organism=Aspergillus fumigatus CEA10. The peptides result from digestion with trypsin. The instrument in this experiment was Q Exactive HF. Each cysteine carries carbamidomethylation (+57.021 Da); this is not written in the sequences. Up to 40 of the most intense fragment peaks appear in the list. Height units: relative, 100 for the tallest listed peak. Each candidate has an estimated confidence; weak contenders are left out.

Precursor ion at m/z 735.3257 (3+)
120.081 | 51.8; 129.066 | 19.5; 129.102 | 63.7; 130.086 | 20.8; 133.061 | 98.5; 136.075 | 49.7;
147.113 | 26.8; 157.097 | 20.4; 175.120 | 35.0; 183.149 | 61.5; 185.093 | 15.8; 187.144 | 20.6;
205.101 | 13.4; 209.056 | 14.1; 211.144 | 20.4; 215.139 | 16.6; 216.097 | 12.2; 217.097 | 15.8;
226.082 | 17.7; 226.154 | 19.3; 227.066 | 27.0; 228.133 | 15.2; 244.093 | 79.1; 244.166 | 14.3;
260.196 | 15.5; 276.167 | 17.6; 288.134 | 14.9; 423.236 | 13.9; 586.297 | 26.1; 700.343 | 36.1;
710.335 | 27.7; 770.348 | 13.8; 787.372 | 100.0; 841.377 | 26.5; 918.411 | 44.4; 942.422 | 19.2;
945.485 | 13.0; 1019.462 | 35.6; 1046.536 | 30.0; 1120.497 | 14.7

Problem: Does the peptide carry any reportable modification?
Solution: No, none.

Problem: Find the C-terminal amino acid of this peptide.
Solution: Arginine (R)

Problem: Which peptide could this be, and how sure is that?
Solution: DQPPKEEEMTTMSNYFTR - firm, 99%

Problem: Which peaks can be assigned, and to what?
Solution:
- 120.081: imm(F)
- 136.075: imm(Y)
- 175.120: y1
- 216.097: a2
- 226.082: b2-H2O
- 226.154: int PK
- 227.066: b2-NH3
- 244.093: b2
- 276.167: y2
- 423.236: y3
- 586.297: y4
- 700.343: y5
- 710.335: int PPKEEE
- 770.348: y6-NH3
- 787.372: y6
- 918.411: y7
- 1019.462: y8
- 1120.497: y9